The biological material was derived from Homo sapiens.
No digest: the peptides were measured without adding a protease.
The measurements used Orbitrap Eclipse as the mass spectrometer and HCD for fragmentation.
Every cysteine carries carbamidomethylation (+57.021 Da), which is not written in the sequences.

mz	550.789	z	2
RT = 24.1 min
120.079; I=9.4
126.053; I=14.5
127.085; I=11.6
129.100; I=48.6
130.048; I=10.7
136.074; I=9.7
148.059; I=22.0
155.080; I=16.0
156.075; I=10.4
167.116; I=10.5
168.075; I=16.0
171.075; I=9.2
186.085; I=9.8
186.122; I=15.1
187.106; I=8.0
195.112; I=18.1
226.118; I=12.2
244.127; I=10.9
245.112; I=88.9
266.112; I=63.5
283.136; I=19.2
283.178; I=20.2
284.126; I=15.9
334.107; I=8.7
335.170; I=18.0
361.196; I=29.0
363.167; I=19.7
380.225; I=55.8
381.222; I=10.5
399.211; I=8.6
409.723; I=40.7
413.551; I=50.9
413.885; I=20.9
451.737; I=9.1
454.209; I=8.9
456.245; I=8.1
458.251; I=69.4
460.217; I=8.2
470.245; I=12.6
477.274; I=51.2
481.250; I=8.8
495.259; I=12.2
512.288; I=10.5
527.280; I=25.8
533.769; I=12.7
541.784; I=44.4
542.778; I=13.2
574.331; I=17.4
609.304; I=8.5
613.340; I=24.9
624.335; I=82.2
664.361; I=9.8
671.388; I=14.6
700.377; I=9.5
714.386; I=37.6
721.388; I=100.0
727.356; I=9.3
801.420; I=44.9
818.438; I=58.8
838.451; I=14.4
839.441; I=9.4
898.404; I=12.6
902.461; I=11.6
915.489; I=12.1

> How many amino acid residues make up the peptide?
Number of residues: 11.

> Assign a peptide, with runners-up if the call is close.
QGPPPPPGKPE
Confidence: secure

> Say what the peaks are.
721.388 [y7]; 245.112 [y2]; 624.335 [y6]; 458.251 [y9 2+]; 266.112 [b3-NH3]; 818.438 [y8]; 380.225 [int PPGK]; 801.420 [y8-NH3]; 541.784 [precursor-H2O 2+]; 409.723 [y8 2+]; 361.196 [y7 2+]; 527.280 [y5]; 148.059 [y1]; 363.167 [b4-NH3]; 283.136 [b3]; 195.112 [int PP]; 574.331 [int PPPPGK]; 155.080 [int GP]; 168.075 [b2-H2O]; 186.122 [int GK]; 838.451 [b9-H2O]; 915.489 [y9]; 127.085 [int GP-CO]; 130.048 [y1-H2O]; 167.116 [int PP-CO]; 186.085 [b2]; 839.441 [b9-NH3]; 460.217 [b5-NH3]